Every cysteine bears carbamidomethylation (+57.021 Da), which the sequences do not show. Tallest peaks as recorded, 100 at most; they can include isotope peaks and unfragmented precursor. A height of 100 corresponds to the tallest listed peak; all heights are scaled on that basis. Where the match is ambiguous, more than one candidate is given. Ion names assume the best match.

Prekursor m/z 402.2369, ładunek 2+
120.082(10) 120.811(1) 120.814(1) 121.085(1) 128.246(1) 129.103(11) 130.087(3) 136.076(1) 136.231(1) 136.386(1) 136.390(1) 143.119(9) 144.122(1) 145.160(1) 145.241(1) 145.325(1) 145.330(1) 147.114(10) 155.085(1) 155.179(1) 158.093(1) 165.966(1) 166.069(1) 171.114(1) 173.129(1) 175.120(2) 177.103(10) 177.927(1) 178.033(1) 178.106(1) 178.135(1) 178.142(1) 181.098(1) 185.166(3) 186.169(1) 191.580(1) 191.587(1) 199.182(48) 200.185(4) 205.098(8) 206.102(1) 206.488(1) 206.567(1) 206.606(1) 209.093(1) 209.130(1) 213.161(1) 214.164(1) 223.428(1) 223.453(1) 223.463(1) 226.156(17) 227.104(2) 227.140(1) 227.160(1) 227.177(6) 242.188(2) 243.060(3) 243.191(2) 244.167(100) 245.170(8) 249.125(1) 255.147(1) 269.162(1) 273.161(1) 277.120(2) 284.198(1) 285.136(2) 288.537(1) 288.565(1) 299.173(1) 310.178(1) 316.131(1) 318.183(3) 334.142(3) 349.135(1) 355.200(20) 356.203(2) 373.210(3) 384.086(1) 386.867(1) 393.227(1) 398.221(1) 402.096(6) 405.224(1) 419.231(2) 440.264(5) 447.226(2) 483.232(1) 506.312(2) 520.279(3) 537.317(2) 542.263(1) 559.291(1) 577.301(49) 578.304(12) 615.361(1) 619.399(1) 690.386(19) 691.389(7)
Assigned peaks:
  120.082 imm F
  121.085 imm F iso1
  129.103 y1-H2O
  130.087 y1-NH3
  143.119 LG-CO internal
  144.122 LG-CO internal iso1
  147.114 y1
  171.114 LG internal
  177.103 GF-CO internal
  178.106 GF-CO internal iso1
  199.182 a2
  200.185 a2 iso1
  205.098 GF internal
  206.102 GF internal iso1
  209.093 EP-H2O internal
  226.156 y2-H2O
  227.104 EP internal
  227.140 y2-NH3
  227.160 y2-H2O iso1
  227.177 b2
  244.167 y2
  245.170 y2 iso1
  249.125 FE-CO internal
  277.120 FE internal
  284.198 b3
  316.131 GFE-H2O internal
  318.183 LGF internal
  334.142 GFE internal
  355.200 y3-H2O
  356.203 y3-H2O iso1
  373.210 y3
  447.226 LGFE internal
  520.279 y4
  559.291 y5-H2O
  577.301 y5
  578.304 y5 iso1
  690.386 y6
  691.389 y6 iso1
Candidate sequences:
1. LLGFEPK (prob. 0.99)
Modified residues: none | Precursor error: +0.4 ppm | Share of listed intensity explained: 84% | Backbone bonds with an ion: 6 of 6 | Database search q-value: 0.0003 | From protein: Conserved hypopethical protein (KsCSTR_15790, Q1Q1P4) | Protein positions: 205-211 | Species: Kuenenia stuttgartiensis | Observed mass: 802.459 Da | Order taken from the database: none

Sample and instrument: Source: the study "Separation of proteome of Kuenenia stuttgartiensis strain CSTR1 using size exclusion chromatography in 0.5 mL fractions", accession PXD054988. Taxon: Candidatus Kuenenia stuttgartensis. Sample conditions: run type: fraction series; strain: CSTR1; material: cell extract; extract: size exclusion fraction F3 (0.5 mL); fraction: F3. Enzyme used for proteolysis: trypsin. The measurements used Orbitrap Fusion as the mass spectrometer and HCD for fragmentation.